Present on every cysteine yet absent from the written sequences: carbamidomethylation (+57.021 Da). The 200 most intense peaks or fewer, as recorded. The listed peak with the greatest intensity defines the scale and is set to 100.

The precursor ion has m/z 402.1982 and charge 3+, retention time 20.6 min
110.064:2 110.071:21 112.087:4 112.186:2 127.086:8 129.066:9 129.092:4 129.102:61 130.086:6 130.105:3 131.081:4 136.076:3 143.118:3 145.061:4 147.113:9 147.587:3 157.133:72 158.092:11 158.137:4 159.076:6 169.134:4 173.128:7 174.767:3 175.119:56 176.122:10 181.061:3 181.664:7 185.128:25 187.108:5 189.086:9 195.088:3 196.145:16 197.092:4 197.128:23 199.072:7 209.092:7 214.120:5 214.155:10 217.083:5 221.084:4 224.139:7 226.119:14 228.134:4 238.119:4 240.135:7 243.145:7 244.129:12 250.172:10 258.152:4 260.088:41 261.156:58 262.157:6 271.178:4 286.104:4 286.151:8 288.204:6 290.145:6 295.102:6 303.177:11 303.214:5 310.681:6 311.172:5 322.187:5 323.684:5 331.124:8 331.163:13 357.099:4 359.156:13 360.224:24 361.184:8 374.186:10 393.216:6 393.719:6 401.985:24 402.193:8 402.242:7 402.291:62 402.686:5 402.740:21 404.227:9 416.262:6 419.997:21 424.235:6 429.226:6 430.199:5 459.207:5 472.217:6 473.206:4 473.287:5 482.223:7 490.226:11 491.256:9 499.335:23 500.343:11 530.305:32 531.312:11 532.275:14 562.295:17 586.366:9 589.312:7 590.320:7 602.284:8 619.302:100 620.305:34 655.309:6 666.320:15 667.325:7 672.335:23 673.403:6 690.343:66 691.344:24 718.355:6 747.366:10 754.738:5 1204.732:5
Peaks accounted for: y1 at 175.12 | y2 at 290.15 | y3 at 361.18 | y4 at 490.23 | y6 at 747.37 | y6 2+ at 374.19 | y8 2+ at 482.22 | y1-NH3 at 158.09 | y4-H2O at 472.22 | b2-H2O at 224.14 | b3-H2O at 311.17 | a2 at 214.16 | immonium R-NH3 at 112.09 | y1 13C at 176.12
Plausible peptides:
  QISEKEEADR, good
PTMs: none
Monoisotopic mass: 1203.5731 Da
Mass error: -0.3 ppm
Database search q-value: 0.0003
Neutral mass: 1203.573 Da
Likely co-fragmented peptide: LASGDVNK, 2+, precursor 402.22. Ions: y1 at 147.11 | b2 at 185.13 | y2 at 261.16 | y3 at 360.22 | y5 at 532.28 | y6 at 619.30 | y7 at 690.34

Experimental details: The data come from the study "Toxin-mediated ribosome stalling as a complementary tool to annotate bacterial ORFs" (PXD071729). The material is from Mycobacterium tuberculosis H37Rv. Protease: trypsin. Recorded on Orbitrap Eclipse.